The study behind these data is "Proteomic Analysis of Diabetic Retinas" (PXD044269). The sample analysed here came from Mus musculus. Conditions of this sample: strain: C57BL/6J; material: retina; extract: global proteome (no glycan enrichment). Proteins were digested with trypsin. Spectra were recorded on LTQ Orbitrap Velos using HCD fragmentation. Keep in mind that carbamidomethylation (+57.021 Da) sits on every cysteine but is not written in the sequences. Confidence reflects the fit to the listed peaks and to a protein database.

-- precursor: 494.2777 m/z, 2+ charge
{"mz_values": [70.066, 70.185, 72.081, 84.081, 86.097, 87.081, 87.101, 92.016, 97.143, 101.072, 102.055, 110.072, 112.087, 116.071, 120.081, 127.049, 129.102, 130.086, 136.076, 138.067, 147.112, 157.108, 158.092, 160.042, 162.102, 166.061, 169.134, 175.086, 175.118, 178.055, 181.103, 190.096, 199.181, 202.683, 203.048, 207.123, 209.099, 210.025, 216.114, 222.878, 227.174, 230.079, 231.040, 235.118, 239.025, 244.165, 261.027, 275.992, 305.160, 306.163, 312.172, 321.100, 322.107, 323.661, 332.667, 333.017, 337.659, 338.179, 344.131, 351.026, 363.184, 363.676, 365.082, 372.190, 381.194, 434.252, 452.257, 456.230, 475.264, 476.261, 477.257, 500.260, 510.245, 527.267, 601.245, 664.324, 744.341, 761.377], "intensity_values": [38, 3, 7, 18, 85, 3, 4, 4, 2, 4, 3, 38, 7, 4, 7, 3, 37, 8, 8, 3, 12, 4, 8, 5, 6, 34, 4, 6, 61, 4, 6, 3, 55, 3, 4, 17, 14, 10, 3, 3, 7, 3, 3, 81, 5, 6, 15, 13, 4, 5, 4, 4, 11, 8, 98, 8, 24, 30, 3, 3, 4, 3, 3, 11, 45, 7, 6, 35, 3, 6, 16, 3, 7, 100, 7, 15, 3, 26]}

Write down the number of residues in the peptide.
9 residues.

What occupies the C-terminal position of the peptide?
R = arginine.

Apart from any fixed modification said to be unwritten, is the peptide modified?
No modification to report.

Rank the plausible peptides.
1. LIPHAGSHR 99%

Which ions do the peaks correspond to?
175.118  y1
312.172  y2
456.230  y4
527.267  y5
664.324  y6
332.667  y6²⁺
761.377  y7
381.194  y7²⁺
227.174  b2
157.108  y1-H2O
158.092  y1-NH3
510.245  y5-NH3
323.661  y6-H2O²⁺
744.341  y7-NH3
372.190  y7-H2O²⁺
199.181  a2
207.123  internal PH-CO
235.118  internal PH
70.066  imm(P)
86.097  imm(L/I)
110.072  imm(H)
112.087  imm(R-NH3)
87.101  imm(L/I) M+1